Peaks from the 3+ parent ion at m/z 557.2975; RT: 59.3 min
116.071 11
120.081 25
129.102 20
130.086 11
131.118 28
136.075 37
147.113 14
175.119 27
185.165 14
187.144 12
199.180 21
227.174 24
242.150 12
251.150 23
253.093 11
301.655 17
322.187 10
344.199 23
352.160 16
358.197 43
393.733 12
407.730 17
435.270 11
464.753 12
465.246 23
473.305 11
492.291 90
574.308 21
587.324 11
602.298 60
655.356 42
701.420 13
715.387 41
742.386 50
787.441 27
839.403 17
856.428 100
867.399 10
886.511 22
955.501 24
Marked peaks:
- 175.119: y1 +R
- 322.187: y2 +F
- 435.270: y3 +L
- 492.291: y4 +G
- 655.356: y5 +Y
- 742.386: y6 +S
- 856.428: y7 +N
- 955.501: y8 +V
- 352.160: b3 +VDH
- 465.246: b4 +L
- 602.298: b5 +H
- 301.655: b5^2+
- 715.387: b6 +L
- 358.197: b6^2+
- 407.730: b7^2+ +V
- 464.753: b8^2+ +N
- 839.403: y7-NH3
- 574.308: a5
- 251.150: internal-HL
- 253.093: internal-DH
- 120.081: imm(F)
- 136.075: imm(Y)
Candidate peptides:
#1 VDHLHLVNSYGLFR: firm
PTMs: none
Molecular formula: C77H116N22O20
Calculated monoisotopic mass: 1668.8736 Da
Share of listed intensity explained: 71%
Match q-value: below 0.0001
Source protein: Lipase maturation factor (100118584, A0A7M7HA50)
Protein's organism: Nasonia vitripennis
Neutral mass: 1668.871 Da
Residues whose order the peaks leave open: V1-H3

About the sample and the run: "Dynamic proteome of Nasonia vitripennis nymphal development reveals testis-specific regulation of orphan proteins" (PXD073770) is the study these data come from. This one is from Nasonia vitripennis. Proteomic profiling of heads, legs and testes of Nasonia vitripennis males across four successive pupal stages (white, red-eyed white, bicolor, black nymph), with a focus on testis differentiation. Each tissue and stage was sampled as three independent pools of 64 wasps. Tissues crushed in liquid nitrogen, lysed in PBS with 0.1% SDS and protease inhibitors; 15 µg short-run SDS-PAGE, single band in-gel reduced, alkylated, trypsin-digested; label-free nanoLC-MS/MS on Q Exactive HF. The peptides come from proteins digested with trypsin. MS/MS acquired on Q Exactive HF.